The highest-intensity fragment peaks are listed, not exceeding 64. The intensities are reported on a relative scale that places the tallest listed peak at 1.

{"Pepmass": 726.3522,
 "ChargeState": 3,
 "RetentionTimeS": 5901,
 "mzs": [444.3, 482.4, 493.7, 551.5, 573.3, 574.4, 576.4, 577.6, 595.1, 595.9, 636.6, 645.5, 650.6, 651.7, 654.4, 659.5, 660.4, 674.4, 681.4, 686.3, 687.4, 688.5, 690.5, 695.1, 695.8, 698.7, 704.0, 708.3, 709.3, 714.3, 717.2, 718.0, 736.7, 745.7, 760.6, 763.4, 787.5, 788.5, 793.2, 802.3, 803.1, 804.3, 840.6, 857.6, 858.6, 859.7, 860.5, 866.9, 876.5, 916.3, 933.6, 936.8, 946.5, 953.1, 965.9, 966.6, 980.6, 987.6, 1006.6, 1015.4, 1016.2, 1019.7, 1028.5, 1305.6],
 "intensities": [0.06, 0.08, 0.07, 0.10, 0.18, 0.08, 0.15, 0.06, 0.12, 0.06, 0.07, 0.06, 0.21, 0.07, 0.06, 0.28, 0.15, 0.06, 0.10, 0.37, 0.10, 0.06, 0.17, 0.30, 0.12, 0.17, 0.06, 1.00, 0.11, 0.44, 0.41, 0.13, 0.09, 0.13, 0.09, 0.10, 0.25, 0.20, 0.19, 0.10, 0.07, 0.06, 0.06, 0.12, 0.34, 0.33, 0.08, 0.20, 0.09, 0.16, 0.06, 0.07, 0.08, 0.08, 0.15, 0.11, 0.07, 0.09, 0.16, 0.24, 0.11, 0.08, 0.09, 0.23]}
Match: QFHC[Carbamidomethyl]ISVDSSSNQLPSSKR (0.90)
Modifications: carbamidomethylation on C4
Theoretical neutral mass: 2176.0331 Da
Precursor mass error: +0.8 ppm
Intensity explained: 10%
Bonds covered: 5 of 18
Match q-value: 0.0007
From protein: GS homeobox 1 (GSX1, Q9H4S2)
Position in protein: 131-149
Taxon: Homo sapiens
Measured neutral mass: 2176.035 Da
Fragment ions: 1305.6 -> y12; 573.3 -> b4; 686.3 -> b5 +I; 987.6 -> b8 +SVD; 802.3 -> b14(2+)

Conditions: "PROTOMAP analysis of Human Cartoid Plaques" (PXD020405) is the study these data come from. Organism: Homo sapiens. Sample conditions: material: carotid atherosclerotic plaque tissue; clinical group: carotid atherosclerosis; method: SDS-PAGE in-gel tryptic digest, label-free LC-MS/MS; fraction: gel band 4. Proteolysis was carried out with trypsin. Spectra were acquired by CID fragmentation. Fragment tolerance: 0.5 m/z.